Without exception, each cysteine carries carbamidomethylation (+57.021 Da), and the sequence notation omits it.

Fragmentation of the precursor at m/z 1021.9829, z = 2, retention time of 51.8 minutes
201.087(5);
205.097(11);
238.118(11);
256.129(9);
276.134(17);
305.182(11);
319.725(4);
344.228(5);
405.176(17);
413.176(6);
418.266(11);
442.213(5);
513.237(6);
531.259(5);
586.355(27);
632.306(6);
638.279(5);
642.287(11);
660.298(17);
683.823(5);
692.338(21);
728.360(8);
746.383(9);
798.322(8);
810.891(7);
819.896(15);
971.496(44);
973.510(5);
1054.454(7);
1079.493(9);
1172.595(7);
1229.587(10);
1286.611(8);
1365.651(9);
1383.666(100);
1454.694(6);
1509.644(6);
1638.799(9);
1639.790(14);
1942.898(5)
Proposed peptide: FGAEPSAPGGGGSPGACPALGTK (prob. 0.99)
Modified residues: only the fixed ones
Formula: C87H135N25O30S
Precursor mass error: -0.7 ppm
Share of listed intensity explained: 85%
Bond coverage: 12 of 22
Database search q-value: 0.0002
From protein: Reticulon-3 (RTN3, O95197)
Stretches of unproven order: F1-G2, P5-S6, G10-S13, P14-A16, P18-A19, G21-K23
Identified fragments: 305.182 is y3, 418.266 is y4, 586.355 is y6, 746.383 is y7, 971.496 is y10, 1229.587 is y14, 1286.611 is y15, 1383.666 is y16, 692.338 is y16²⁺, 1454.694 is y17, 1638.799 is y19, 819.896 is y19²⁺, 205.097 is b2, 276.134 is b3, 405.176 is b4, 660.298 is b7, 1365.651 is y16-H2O, 683.823 is y16-NH3²⁺, 810.891 is y19-H2O²⁺, 642.287 is b7-H2O, 1054.454 is b13-H2O, 632.306 is a7, 201.087 is AE internal, 238.118 is PSA-H2O internal, 256.129 is PSA internal, 413.176 is PGGGGS internal, 442.213 is CPAL internal, 1639.790 is y19 isotope

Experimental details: Sample source (organism): Homo sapiens. Conditions of this sample: material: retinal pigment epithelium, organelle-enriched fraction; clinical group: early AMD (Minnesota Grading System stage 2). Proteins were subjected to digestion with trypsin. MS used: Orbitrap Fusion Lumos.